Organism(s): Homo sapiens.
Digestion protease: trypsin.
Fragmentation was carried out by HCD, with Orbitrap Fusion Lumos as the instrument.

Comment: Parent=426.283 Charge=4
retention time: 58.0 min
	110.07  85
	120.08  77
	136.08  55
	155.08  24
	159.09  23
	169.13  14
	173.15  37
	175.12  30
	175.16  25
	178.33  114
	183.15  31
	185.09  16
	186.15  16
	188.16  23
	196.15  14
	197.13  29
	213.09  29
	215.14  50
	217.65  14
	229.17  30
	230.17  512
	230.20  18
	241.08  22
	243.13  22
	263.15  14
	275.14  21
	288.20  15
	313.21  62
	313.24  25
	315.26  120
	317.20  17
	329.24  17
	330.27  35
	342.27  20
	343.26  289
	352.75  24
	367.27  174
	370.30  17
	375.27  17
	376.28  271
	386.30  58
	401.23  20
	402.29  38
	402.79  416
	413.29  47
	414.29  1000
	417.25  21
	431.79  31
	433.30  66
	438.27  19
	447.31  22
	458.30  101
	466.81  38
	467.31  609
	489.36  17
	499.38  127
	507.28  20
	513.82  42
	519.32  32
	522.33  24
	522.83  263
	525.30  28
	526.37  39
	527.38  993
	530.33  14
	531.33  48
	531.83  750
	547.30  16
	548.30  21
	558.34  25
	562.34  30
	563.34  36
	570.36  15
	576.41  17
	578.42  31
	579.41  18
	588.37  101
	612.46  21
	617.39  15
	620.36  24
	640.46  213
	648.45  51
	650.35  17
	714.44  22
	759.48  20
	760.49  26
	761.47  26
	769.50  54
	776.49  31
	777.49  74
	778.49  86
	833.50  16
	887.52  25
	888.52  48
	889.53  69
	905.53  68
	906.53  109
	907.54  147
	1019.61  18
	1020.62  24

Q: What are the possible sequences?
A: [TMT6plex]-IALLEEAK[TMT6plex]K[TMT6plex]
Reliability: very strong

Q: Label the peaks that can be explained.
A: {"376.28": "y1", "367.27": "y2++", "402.79": "y3++", "467.31": "y4++", "531.83": "y5++", "588.37": "y6++", "343.26": "b1", "414.29": "b2", "527.38": "b3", "640.46": "b4", "769.50": "b5", "458.30": "y4-H2O++", "522.83": "y5-H2O++", "315.26": "a1", "386.30": "a2", "499.38": "a3", "215.14": "internal-LE-CO", "243.13": "internal-LE", "558.34": "internal-EAK[TMT6plex]", "230.17": "intact tag"}

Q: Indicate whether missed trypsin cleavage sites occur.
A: Cleavage did not occur after K8; the total is 1.